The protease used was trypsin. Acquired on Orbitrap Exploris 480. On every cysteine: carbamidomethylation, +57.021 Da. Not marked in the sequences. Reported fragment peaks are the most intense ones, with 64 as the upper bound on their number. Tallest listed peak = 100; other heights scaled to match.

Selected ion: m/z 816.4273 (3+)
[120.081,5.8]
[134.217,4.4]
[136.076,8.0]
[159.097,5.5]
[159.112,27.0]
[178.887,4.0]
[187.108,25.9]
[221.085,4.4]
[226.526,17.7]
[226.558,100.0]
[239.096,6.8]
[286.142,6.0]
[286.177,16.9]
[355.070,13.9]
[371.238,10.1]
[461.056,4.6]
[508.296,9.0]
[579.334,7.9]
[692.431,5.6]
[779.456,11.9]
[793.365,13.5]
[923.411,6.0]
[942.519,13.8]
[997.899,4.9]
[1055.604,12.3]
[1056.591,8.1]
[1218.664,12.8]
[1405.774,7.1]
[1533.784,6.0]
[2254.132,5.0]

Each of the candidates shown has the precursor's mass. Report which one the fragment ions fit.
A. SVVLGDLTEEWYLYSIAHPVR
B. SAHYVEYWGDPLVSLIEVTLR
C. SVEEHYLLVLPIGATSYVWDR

A
For the b and y ions, the match counts are 11 for A, 0 for B and 1 for C.

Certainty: confident, 99%
Annotated peaks:
| m/z | ion |
|---|---|
| 136.076 | imm Y |
| 159.112 | a2 |
| 187.108 | b2 |
| 286.142 | internal-LGD |
| 286.177 | b3 |
| 371.238 | y3 |
| 508.296 | y4 |
| 579.334 | y5 |
| 692.431 | y6 |
| 779.456 | y7 |
| 942.519 | y8 |
| 1055.604 | y9 |
| 1218.664 | y10 |
| 1533.784 | y12 |